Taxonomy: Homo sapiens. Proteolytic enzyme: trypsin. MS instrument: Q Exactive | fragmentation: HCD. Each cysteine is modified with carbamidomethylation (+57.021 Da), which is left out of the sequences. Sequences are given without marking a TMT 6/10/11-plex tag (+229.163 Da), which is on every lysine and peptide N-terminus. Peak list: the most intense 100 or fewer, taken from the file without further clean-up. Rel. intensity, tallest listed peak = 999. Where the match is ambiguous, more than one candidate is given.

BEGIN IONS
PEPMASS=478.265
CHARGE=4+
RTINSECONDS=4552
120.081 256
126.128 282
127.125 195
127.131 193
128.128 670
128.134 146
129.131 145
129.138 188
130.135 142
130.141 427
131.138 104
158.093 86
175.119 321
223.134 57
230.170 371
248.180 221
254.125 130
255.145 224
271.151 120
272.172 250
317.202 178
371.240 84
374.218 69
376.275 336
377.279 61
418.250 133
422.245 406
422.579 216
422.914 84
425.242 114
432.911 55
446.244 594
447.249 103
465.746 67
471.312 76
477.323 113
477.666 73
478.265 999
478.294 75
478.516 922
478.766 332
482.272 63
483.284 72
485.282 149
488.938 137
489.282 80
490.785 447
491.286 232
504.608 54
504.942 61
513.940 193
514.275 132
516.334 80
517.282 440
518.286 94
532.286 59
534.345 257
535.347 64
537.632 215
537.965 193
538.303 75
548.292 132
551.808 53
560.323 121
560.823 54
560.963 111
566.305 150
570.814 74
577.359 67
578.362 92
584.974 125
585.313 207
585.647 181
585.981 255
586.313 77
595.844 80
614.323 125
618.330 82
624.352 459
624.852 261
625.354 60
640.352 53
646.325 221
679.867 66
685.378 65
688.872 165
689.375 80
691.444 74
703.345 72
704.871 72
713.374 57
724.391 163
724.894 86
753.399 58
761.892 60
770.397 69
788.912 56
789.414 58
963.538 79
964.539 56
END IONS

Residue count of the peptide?
It has 15 residues.

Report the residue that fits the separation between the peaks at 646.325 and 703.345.
The step is 57.020; glycine (G) has residue mass 57.021 and matches it.

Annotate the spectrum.
175.12: y1
272.17: y2
371.24: y3
485.28: y4
614.32: y5
490.79: y8++
422.25: y11+++
488.94: y13+++
317.20: b1
446.24: b2
517.28: b3
646.33: b4
703.35: b5
465.75: b7++
570.81: b9++
432.91: b10+++
513.94: b12+++
158.09: y1-NH3
255.15: y2-NH3
753.40: y6-NH3
963.54: y8-NH3
482.27: y8-NH3++
560.32: y9-NH3++
595.84: y10-NH3++
624.35: y11-NH3++
688.87: y12-NH3++
724.39: y13-NH3++
788.91: y14-NH3++
640.35: b10-NH3++
704.87: b11-NH3++
761.89: b12-NH3++
418.25: a2
489.28: a3
618.33: a4
478.27: precursor++++
230.17: cleaved tag
126.13: reporter
127.13: reporter
127.13: reporter
128.13: reporter
128.13: reporter
129.13: reporter
129.14: reporter
130.14: reporter
130.14: reporter
131.14: reporter
422.58: y11+++ iso1
422.91: y11+++ iso2
447.25: b2 iso1
478.52: precursor++++ iso1
478.77: precursor++++ iso2
491.29: y8++ iso1
514.28: b12+++ iso1
518.29: b3 iso1
560.82: y9-NH3++ iso1
624.85: y11-NH3++ iso1
625.35: y11-NH3++ iso2
689.38: y12-NH3++ iso1
724.89: y13-NH3++ iso1
789.41: y14-NH3++ iso1
964.54: y8-NH3 iso1

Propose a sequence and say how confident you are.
{"SEAEGARPLRENVPR": "almost certain"}

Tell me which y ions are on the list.
y1, y2, y3, y4, y5, y8, y11 and y13.